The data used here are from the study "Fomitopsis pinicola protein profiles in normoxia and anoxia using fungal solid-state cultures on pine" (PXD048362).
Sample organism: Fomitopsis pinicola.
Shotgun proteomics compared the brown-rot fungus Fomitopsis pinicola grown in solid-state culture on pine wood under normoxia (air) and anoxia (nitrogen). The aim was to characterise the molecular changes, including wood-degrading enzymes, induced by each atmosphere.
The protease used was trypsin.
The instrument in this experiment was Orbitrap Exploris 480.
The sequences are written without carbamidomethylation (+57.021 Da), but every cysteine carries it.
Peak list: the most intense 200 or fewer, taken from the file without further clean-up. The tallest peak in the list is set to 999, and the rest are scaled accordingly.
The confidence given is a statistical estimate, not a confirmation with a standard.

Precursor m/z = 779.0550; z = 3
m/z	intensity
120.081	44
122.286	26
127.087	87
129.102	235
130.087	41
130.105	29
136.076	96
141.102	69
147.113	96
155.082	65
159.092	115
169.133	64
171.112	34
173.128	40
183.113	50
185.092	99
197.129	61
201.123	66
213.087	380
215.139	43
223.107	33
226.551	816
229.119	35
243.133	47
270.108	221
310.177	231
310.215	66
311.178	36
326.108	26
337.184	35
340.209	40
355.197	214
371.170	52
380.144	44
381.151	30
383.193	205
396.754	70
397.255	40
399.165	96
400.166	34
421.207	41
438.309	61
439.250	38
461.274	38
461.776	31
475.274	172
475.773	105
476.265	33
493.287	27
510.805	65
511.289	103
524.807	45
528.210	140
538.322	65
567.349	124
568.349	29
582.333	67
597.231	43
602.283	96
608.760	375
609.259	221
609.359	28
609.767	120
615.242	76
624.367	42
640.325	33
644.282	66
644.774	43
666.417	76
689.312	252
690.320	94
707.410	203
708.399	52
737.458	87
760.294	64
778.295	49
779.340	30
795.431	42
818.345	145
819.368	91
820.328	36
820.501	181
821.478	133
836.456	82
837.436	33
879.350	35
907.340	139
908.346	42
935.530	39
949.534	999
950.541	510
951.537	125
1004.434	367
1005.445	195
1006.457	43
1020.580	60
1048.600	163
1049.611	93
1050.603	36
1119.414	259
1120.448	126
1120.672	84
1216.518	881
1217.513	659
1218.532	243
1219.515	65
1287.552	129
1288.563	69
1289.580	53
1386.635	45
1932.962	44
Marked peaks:
147.113	y1
310.177	y2
602.283	y4
689.312	y5
1004.434	y7
1216.518	y9
608.760	y9^2+
1287.552	y10
644.282	y10^2+
1386.635	y11
155.082	b2
270.108	b3
383.193	b4
511.289	b5
707.410	b7
820.501	b8
949.534	b9
475.274	b9^2+
1048.600	b10
524.807	b10^2+
129.102	y1-H2O
130.087	y1-NH3
421.207	y3-H2O
127.087	a2
355.197	a4
169.133	int. PV-CO
171.112	int. VA
185.092	int. PD-CO
197.129	int. PV
201.123	int. DI-CO
213.087	int. PD
215.139	int. IE-CO
229.119	int. DI
243.133	int. IE
310.215	int. PVI
380.144	int. ESY
399.165	int. PDW
438.309	int. IKPV
528.210	int. PDWE
538.322	int. PVIEV
609.359	int. PVIEVA
615.242	int. PDWES
136.076	immonium Y
159.092	immonium W
130.105	y1-H2O 13C
311.178	y2 13C
400.166	int. PDW 13C
475.773	b9^2+ 13C
609.259	y9^2+ 13C
609.767	y9^2+ 13C2
690.320	y5 13C
950.541	b9 13C
951.537	b9 13C2
1005.445	y7 13C
1006.457	y7 13C2
1049.611	b10 13C
1217.513	y9 13C
1288.563	y10 13C
Sequence: GPDIKPVIEVAPDWESYEYK (99%)
Calculated mass: 2334.1420 Da
Share of listed intensity explained: 70%
Bonds covered: 14 of 19
From protein: Elongation factor 1-gamma (FOMPIDRAFT_1025472, S8DUG1)
Stretches of unproven order: G1-P2, P6-V7, P12-D13, W14-E15, Y17-E18